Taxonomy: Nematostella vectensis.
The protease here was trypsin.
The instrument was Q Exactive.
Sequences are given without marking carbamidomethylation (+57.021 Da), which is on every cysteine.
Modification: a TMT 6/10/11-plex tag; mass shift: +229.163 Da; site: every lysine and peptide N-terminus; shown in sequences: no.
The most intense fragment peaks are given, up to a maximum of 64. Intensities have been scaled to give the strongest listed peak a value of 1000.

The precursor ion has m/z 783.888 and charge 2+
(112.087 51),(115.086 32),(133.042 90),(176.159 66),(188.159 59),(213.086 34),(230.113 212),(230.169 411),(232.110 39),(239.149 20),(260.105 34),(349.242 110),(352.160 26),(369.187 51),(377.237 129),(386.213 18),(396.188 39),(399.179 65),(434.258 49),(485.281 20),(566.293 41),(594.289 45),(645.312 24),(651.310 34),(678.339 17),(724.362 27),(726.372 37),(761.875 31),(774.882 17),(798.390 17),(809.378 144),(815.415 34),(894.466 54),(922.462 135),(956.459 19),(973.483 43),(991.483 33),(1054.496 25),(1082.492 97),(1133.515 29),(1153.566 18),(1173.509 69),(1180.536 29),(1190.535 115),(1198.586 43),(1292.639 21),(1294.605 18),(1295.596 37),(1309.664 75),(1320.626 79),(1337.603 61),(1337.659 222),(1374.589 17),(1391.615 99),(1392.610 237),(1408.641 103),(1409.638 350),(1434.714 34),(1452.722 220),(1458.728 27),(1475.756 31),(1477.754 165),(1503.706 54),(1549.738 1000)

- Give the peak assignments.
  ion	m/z
y2+ +PN	230.113
y3+ +R	386.213
y4+ +V	485.281
y5+ +C	645.312
y7+ +GI	815.415
y9+ +GT	973.483
y10+ +C	1133.515
y11+ +G	1190.535
b1+ +F	377.237
b2+ +G	434.258
b3+ +C	594.289
b4+ +G	651.310
b6+ +TG	809.378
b7+ +I	922.462
b8+ +C	1082.492
b10+ +VR	1337.659
b11+ +P	1434.714
y2-NH3+	213.086
y3-NH3+	369.187
y7-NH3+	798.390
y9-NH3+	956.459
y11-NH3+	1173.509
b10-NH3+	1320.626
a1+	349.242
a3+	566.293
a7+	894.466
a8+	1054.496
a10+	1309.664
precursor-H2O++	774.882
imm. R-NH3	112.087
imm. C(cam)	133.042
whole tag	230.169

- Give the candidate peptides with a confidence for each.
  FGCGTGICVRPN
Certainty: confident, 99%
Other contenders: none

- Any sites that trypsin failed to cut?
  Zero.

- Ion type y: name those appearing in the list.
  y2, y3, y4, y5, y7, y9, y10 and y11.

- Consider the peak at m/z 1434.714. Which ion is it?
  mz=1434.714; ion=b11+; description=the first 11 residues (FGCGTGICVRP), charge 1+